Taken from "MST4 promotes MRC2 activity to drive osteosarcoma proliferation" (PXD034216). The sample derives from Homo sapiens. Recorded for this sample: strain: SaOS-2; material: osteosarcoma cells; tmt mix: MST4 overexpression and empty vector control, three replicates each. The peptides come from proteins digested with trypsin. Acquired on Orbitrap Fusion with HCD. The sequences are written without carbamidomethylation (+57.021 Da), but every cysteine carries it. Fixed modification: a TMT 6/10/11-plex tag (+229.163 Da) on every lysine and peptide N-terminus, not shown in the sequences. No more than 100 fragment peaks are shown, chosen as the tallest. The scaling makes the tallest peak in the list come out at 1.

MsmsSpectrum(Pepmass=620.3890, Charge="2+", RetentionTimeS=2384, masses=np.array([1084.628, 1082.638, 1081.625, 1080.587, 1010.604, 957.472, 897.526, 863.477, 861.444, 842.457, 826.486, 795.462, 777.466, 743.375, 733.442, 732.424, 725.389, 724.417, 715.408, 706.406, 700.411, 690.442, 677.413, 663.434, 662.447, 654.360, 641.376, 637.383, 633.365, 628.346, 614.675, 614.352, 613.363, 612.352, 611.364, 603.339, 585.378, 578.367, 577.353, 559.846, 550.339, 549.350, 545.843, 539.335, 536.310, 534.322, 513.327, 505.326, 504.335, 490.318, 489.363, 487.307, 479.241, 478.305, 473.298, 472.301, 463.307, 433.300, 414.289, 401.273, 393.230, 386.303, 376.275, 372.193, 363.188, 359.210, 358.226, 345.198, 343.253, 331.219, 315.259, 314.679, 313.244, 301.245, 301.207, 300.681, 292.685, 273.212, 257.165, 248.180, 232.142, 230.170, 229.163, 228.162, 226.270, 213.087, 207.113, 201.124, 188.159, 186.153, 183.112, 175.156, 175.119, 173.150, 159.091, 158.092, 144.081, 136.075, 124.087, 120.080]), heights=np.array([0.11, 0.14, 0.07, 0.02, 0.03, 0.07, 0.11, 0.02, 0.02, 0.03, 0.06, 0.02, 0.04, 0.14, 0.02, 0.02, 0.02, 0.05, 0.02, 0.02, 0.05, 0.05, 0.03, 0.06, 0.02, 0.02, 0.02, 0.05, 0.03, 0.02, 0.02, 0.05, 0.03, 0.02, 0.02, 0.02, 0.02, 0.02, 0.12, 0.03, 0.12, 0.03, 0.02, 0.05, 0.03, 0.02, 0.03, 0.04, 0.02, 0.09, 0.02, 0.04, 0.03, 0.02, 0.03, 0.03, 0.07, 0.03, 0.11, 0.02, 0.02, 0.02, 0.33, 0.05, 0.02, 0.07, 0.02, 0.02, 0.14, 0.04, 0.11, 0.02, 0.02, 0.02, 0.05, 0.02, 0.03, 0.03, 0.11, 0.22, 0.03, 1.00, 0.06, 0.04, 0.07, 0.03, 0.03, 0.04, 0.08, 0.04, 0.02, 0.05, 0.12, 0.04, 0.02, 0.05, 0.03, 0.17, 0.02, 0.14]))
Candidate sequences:
#1 IAYISSK, probability 99%
Chemical formula: C52[13C]8H100N10[15N]2O15; Share of listed intensity explained: 41%; Cleavages seen: 6 of 6; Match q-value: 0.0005; From protein: cGMP-inhibited 3',5'-cyclic phosphodiesterase 3B (PDE3B, Q13370); Measured neutral mass: 1238.763 Da; Stretches of unproven order: none
Ion assignments:
mz,ion
136.075,imm(Y)
230.170,whole tag
315.259,a1
343.253,b1
376.275,y1
414.289,b2
463.307,y2
550.339,y3
577.353,b3
662.447,a4
690.442,b4
777.466,b5
826.486,y5
897.526,y6